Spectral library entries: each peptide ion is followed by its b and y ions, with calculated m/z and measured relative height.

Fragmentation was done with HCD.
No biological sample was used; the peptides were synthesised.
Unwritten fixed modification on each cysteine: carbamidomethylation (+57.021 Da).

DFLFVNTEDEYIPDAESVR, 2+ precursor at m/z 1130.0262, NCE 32
"175.119","6" [y(1)]
"263.103","29" [b(2)]
"274.187","1" [y(2)]
"361.219","8" [y(3)]
"376.187","44" [b(3)]
"490.262","4" [y(4)]
"523.255","18" [b(4)]
"525.267","1" [y(9)(2+)]
"561.299","21" [y(5)]
"622.324","6" [b(5)]
"676.326","4" [y(6)]
"736.366","1" [b(6)]
"773.379","100" [y(7)]
"837.414","3" [b(7)]
"886.463","16" [y(8)]
"966.457","1" [b(8)]
"1049.526","11" [y(9)]
"1081.484","1" [b(9)]
"1178.569","7" [y(10)]
"1210.526","2" [b(10)]
"1293.596","9" [y(11)]
"1373.590","1" [b(11)]
"1422.638","6" [y(12)]
"1523.686","5" [y(13)]
"1637.729","7" [y(14)]
"1736.797","2" [y(15)]

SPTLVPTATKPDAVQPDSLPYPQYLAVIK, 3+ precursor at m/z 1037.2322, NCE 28
"147.113","2" [y(1)]
"185.092","5" [b(2)]
"260.197","4" [y(2)]
"286.140","13" [b(3)]
"359.265","2" [y(3)]
"399.224","57" [b(4)]
"430.302","5" [y(4)]
"466.284","6" [y(8)(2+)]
"498.292","81" [b(5)]
"543.386","3" [y(5)]
"595.345","2" [b(6)]
"596.342","9" [y(10)(2+)]
"640.348","2" [b(13)(2+)]
"696.393","2" [b(7)]
"696.400","2" [y(12)(2+)]
"706.450","2" [y(6)]
"753.912","4" [b(15)(2+)]
"753.914","4" [y(13)(2+)]
"802.438","8" [b(16)(2+)]
"802.440","8" [y(14)(2+)]
"859.952","3" [b(17)(2+)]
"866.469","3" [y(15)(2+)]
"903.468","2" [b(18)(2+)]
"931.561","23" [y(8)]
"960.010","2" [b(19)(2+)]
"1094.625","3" [y(9)]
"1121.609","3" [y(20)(2+)]
"1191.677","55" [y(10)]
"1304.761","4" [y(11)]
"1306.702","100" [y(24)(2+)]
"1356.236","8" [y(25)(2+)]
"1378.758","3" [b(14)]
"1391.793","5" [y(12)]
"1506.816","9" [b(15)]
"1506.820","9" [y(13)]
"1603.869","22" [b(16)]
"1603.873","22" [y(14)]
"1919.012","2" [b(19)]

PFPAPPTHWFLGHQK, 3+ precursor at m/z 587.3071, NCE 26
"147.113","2" [y(1)]
"245.128","26" [b(2)]
"275.171","2" [y(2)]
"469.252","2" [y(4)]
"582.336","1" [y(5)]
"625.825","2" [y(10)(2+)]
"674.352","100" [y(11)(2+)]
"674.846","68" [b(12)(2+)]
"709.870","10" [y(12)(2+)]
"729.404","5" [y(6)]
"758.396","94" [y(13)(2+)]
"831.931","6" [y(14)(2+)]
"915.484","4" [y(7)]
"1250.643","2" [y(10)]

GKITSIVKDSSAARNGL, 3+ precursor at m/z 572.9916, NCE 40
"132.102","52" [y(1)]
"186.124","100" [b(2)]
"189.123","3" [y(2)]
"299.208","26" [b(3)]
"400.255","7" [b(4)]
"487.287","4" [b(5)]
"509.767","12" [y(10)(2+)]
"530.305","12" [y(5)]
"559.302","6" [y(11)(2+)]
"600.372","4" [b(6)]
"601.342","16" [y(6)]
"659.360","5" [y(13)(2+)]
"688.374","19" [y(7)]
"709.884","5" [y(14)(2+)]
"775.406","46" [y(8)]
"890.433","53" [y(9)]
"1018.528","36" [y(10)]
"1117.596","15" [y(11)]

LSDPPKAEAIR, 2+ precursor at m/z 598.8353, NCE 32
"175.119","4" [y(1)]
"201.123","2" [b(2)]
"316.150","3" [b(3)]
"344.211","2" [y(6)(2+)]
"359.240","2" [y(3)]
"392.737","15" [y(7)(2+)]
"413.203","1" [b(4)]
"441.264","100" [y(8)(2+)]
"488.283","2" [y(4)]
"498.777","3" [y(9)(2+)]
"542.293","6" [y(10)(2+)]
"559.320","6" [y(5)]
"687.415","4" [y(6)]
"784.468","20" [y(7)]
"881.520","16" [y(8)]
"996.547","2" [y(9)]
"1083.579","1" [y(10)]

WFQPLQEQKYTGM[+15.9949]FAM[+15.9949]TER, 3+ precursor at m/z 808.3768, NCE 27
"175.119","10" [y(1)]
"304.162","2" [y(2)]
"334.155","50" [b(2)]
"385.679","2" [y(6)(2+)]
"405.209","5" [y(3)]
"459.196","1" [y(7)(2+)]
"462.214","33" [b(3)]
"538.231","1" [y(9)(2+)]
"552.245","6" [y(4)]
"623.282","10" [y(5)]
"672.350","2" [b(5)]
"683.810","5" [y(11)(2+)]
"747.839","4" [y(12)(2+)]
"770.350","12" [y(6)]
"800.409","5" [b(6)]
"812.361","8" [y(13)(2+)]
"876.390","6" [y(14)(2+)]
"900.924","4" [b(14)(2+)]
"929.452","2" [b(7)]
"932.932","7" [y(15)(2+)]
"974.407","15" [y(8)]
"981.458","100" [y(16)(2+)]
"1045.488","9" [y(17)(2+)]
"1075.455","12" [y(9)]
"1119.022","6" [y(18)(2+)]
"1238.518","11" [y(10)]
"1366.613","7" [y(11)]
"1494.672","2" [y(12)]
"1623.714","2" [y(13)]